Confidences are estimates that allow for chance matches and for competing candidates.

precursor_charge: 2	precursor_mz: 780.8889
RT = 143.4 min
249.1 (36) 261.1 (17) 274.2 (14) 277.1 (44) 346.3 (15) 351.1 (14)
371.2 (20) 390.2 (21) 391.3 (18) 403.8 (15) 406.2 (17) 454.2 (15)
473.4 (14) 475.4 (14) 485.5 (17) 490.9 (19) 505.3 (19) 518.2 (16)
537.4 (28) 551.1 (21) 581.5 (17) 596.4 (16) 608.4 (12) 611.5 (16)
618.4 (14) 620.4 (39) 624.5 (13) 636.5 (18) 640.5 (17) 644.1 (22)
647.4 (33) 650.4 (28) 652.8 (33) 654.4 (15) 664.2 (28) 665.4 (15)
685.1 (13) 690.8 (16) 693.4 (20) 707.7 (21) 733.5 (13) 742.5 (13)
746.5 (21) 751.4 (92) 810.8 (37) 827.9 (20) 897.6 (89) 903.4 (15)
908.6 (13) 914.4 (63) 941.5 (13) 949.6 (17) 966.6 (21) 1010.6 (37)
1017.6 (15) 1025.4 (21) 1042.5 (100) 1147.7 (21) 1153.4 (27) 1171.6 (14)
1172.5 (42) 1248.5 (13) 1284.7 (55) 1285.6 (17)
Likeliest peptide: LYLEQYMDSATVK
Confidence in the match: 99%
Modified residues: none | Molecular formula: C70H109N15O23S | Calculated monoisotopic mass: 1559.7541 Da | Intensity explained: 36% | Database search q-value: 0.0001 | Stretches of unproven order: L1-Y2, S9-K13
Assigned peaks: y5 = 505.3, y6 = 620.4, y7 = 751.4, y8 = 914.4, y9 = 1042.5, y10 = 1171.6, y11 = 1284.7, b2 = 277.1, b3 = 390.2, b5 = 647.4, b7 = 941.5, y9-17 = 1025.4, a2 = 249.1, y11 iso1 = 1285.6

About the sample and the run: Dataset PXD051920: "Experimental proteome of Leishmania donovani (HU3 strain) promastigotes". Sampled organism(s): Leishmania donovani. Protein digestion was performed with trypsin. Instrument: LTQ Orbitrap Velos. Fragment masses are of low resolution, good to about 0.5 m/z.